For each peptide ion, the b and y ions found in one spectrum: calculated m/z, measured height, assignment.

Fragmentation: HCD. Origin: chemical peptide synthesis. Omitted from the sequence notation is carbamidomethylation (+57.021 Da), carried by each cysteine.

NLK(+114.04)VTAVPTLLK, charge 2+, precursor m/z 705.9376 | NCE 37
147.113 13 y1
228.134 5 b2
260.197 14 y2
373.281 9 y3
470.272 34 b3
474.329 3 y4
569.341 7 b4
571.381 100 y5
592.374 3 y10^2
670.450 10 y6
741.487 11 y7
840.494 4 b7
842.535 44 y8
941.603 33 y9
1038.594 2 b9
1183.741 5 y10

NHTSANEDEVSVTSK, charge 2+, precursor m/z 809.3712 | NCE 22
147.113 4 y1
234.145 11 y2
252.109 96 b2
335.193 21 y3
353.157 36 b3
434.261 4 y4
440.189 7 b4
511.226 4 b5
521.293 21 y5
625.269 4 b6
683.820 7 y13^2
749.404 11 y7
752.350 29 y14^2
754.311 4 b7
864.431 7 y8
869.338 7 b8
993.474 7 y9
998.381 7 b9
1097.449 18 b10
1107.516 25 y10
1178.554 18 y11
1184.481 4 b11
1265.586 64 y12
1283.550 14 b12
1366.633 100 y13

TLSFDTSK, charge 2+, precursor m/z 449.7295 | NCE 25
215.139 23 b2
234.145 2 y2
302.171 2 b3
335.193 5 y3
399.206 1 y7^2
450.219 5 y4
597.288 7 y5
684.320 100 y6
797.404 4 y7

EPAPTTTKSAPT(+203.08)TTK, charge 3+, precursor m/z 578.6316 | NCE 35
147.113 76 y1
248.160 100 y2
349.208 55 y3
496.240 6 b5
569.304 33 y9^2
670.351 8 y11^2
718.878 7 y12^2
750.388 19 y5
1036.552 46 y8
1137.600 29 y9

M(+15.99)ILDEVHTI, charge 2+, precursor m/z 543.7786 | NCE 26
132.102 2 y1
261.127 49 b2
370.208 20 y3
374.211 24 b3
413.719 3 y7^2
427.707 5 b7^2
469.277 10 y4
478.231 8 b8^2
489.238 5 b4
598.320 9 y5
618.280 3 b5
713.346 45 y6
717.349 3 b6
826.430 100 y7
854.408 3 b7
939.515 7 y8

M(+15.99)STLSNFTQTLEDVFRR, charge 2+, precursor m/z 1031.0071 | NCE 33
175.119 100 y1
235.075 36 b2
336.122 16 b3
478.288 8 y3
577.357 96 y4
692.384 24 y5
706.370 16 y11^2
763.392 8 y12^2
806.908 16 y13^2
863.450 24 y14^2
913.973 32 y15^2
957.489 24 y16^2
1035.558 8 y8
1264.664 12 y10
1612.808 12 y13

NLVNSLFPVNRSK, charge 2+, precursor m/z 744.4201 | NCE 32
147.113 3 y1
228.134 65 b2
234.145 1 y2
327.203 40 b3
350.709 1 y6^2
390.246 2 y3
441.246 4 b4
504.289 6 y4
524.301 2 y9^2
528.278 7 b5
581.322 6 y10^2
603.357 3 y5
630.857 10 y11^2
641.362 2 b6
687.399 2 y12^2
700.410 100 y6
788.430 2 b7
847.478 63 y7
960.562 22 y8
1047.595 31 y9
1161.637 73 y10
1260.706 28 y11
1341.727 1 b12